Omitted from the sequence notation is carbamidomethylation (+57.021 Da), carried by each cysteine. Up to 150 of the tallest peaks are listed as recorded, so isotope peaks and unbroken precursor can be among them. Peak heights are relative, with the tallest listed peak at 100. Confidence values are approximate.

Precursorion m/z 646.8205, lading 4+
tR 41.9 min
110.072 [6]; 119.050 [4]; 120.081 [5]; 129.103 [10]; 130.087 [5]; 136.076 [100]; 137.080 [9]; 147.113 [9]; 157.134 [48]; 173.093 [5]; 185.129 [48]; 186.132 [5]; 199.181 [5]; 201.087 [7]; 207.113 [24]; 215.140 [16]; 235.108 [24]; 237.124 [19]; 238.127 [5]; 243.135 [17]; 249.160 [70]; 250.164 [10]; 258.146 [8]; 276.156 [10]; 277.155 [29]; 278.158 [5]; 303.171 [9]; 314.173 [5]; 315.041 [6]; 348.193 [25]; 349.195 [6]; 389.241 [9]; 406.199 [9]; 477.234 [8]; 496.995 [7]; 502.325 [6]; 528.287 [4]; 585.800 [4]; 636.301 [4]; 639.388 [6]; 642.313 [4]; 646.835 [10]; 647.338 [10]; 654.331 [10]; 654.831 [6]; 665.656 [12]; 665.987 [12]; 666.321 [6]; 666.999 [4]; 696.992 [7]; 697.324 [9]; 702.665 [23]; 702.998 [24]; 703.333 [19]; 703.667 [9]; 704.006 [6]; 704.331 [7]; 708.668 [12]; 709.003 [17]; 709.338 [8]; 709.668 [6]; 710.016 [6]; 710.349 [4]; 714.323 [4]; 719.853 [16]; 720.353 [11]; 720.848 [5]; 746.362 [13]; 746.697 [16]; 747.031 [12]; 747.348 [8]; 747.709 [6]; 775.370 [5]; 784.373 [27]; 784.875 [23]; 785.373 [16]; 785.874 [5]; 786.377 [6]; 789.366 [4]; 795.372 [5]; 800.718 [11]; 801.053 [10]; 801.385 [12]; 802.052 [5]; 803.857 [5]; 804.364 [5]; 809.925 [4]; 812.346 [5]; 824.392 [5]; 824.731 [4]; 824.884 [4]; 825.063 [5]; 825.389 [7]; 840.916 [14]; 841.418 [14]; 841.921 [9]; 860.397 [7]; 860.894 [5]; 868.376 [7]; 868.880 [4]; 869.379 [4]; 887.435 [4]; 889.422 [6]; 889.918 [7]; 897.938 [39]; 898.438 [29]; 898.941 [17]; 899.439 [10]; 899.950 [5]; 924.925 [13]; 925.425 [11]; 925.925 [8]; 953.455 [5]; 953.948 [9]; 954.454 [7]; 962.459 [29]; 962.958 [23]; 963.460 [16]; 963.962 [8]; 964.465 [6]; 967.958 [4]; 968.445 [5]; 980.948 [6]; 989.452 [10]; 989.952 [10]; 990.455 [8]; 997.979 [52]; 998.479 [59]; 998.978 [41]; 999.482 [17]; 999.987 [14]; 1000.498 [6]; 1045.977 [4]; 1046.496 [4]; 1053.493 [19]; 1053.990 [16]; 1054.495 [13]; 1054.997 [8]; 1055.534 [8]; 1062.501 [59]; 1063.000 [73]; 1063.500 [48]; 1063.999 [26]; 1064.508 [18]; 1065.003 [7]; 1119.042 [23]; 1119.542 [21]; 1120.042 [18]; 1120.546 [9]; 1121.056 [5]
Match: IAYLEAENLEMHDRMEHLIEK (confidence 0.99)
Modified residues: none; Molecular formula: C112H178N30O36S2; Precursor error: +2.6 ppm; Matched intensity: 77%; Backbone bonds with an ion: 18 of 20; From protein: Tuftelin (TUFT1, Q9NNX1); Protein positions: 330-350; Taxon: Homo sapiens; Neutral mass: 2583.253 Da
Explained peaks: 110.07 -> immonium H, 129.10 -> y1-H2O, 130.09 -> y1-NH3, 136.08 -> immonium Y, 137.08 -> immonium Y isotope, 147.11 -> y1, 157.13 -> a2, 173.09 -> int EA-CO, 185.13 -> b2, 186.13 -> b2 isotope, 201.09 -> int EA, 207.11 -> int AY-CO, 215.14 -> int LE-CO, 235.11 -> int AY, 243.14 -> int LE, 249.16 -> int YL-CO, 250.16 -> int YL-CO isotope, 258.15 -> y2-H2O, 276.16 -> y2, 277.16 -> int YL, 278.16 -> int YL isotope, 314.17 -> int LEA, 348.19 -> b3, 349.20 -> b3 isotope, 389.24 -> y3, 406.20 -> int YLE, 477.23 -> int AYLE, 502.33 -> y4, 528.29 -> y8²⁺, 585.80 -> y9²⁺, 639.39 -> y5, 642.31 -> precursor-H2O⁴⁺, 654.33 -> y10²⁺, 654.83 -> y10²⁺ isotope, 665.66 -> y16³⁺, 665.99 -> y16³⁺ isotope, 666.32 -> y16³⁺ 2nd isotope, 708.67 -> y17³⁺, 709.00 -> y17³⁺ isotope, 709.34 -> y17³⁺ 2nd isotope, 709.67 -> y17³⁺ 3rd isotope, 719.85 -> y11²⁺, 720.35 -> y11²⁺ isotope, 746.36 -> y18³⁺, 746.70 -> y18³⁺ isotope, 747.03 -> y18³⁺ 2nd isotope, 775.37 -> y12-H2O²⁺, 784.37 -> y12²⁺, 784.88 -> y12²⁺ isotope, 785.37 -> y12²⁺ 2nd isotope, 785.87 -> y12²⁺ 3rd isotope, 800.72 -> y19³⁺, 801.05 -> y19³⁺ isotope, 801.39 -> y19³⁺ 2nd isotope, 824.39 -> y20³⁺, 824.73 -> y20³⁺ isotope, 825.06 -> y20³⁺ 2nd isotope, 840.92 -> y13²⁺, 841.42 -> y13²⁺ isotope, 841.92 -> y13²⁺ 2nd isotope, 889.42 -> y14-NH3²⁺, 889.92 -> y14-NH3²⁺ isotope, 897.94 -> y14²⁺, 898.44 -> y14²⁺ isotope, 898.94 -> y14²⁺ 2nd isotope, 899.44 -> y14²⁺ 3rd isotope, 953.46 -> y15-H2O²⁺, 953.95 -> y15-NH3²⁺, 954.45 -> y15-NH3²⁺ isotope, 962.46 -> y15²⁺, 962.96 -> y15²⁺ isotope, 963.46 -> y15²⁺ 2nd isotope, 963.96 -> y15²⁺ 3rd isotope, 997.98 -> y16²⁺, 998.48 -> y16²⁺ isotope, 998.98 -> y16²⁺ 2nd isotope, 999.48 -> y16²⁺ 3rd isotope, 1053.49 -> y17-H2O²⁺, 1053.99 -> y17-H2O²⁺ isotope, 1054.50 -> y17-H2O²⁺ 2nd isotope, 1055.00 -> y17-H2O²⁺ 3rd isotope, 1062.50 -> y17²⁺, 1063.00 -> y17²⁺ isotope, 1063.50 -> y17²⁺ 2nd isotope, 1064.00 -> y17²⁺ 3rd isotope, 1119.04 -> y18²⁺, 1119.54 -> y18²⁺ isotope, 1120.04 -> y18²⁺ 2nd isotope, 1120.55 -> y18²⁺ 3rd isotope

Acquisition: Organism: Homo sapiens. Proteins were subjected to digestion with trypsin. Ion dissociation was performed by HCD.